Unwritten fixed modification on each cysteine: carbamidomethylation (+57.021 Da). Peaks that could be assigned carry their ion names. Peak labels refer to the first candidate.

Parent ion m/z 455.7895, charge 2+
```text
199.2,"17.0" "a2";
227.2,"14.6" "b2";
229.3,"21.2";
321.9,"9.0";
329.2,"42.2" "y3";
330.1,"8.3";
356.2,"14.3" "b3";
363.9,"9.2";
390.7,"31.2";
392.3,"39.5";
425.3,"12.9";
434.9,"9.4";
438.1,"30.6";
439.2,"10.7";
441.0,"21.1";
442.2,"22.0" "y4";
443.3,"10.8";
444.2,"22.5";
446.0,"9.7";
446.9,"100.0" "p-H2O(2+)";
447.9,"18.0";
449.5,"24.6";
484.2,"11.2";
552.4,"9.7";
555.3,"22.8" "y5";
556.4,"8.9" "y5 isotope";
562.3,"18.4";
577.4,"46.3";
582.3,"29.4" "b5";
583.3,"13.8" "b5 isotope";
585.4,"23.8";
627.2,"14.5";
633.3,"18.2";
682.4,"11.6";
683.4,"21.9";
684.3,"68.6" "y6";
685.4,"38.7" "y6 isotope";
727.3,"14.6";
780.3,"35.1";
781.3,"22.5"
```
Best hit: IIELLGPR, probable, 95%
Chemical formula: C42H75N11O11
Error: -0.3 ppm
Matched intensity: 42%
Bonds covered: 4 of 7
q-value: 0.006
Neutral mass: 909.564 Da
Residues the ladder does not order: G6-R8

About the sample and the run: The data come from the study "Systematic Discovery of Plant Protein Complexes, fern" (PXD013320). The biological material was derived from Ceratopteris richardii. Experimental condition: run type: fraction series; material: frond extract; extract: native extract, size exclusion chromatography. The peptides come from proteins digested with trypsin. MS/MS acquired on Orbitrap Fusion. Fragments were measured at unit resolution, so match them within 0.5 m/z.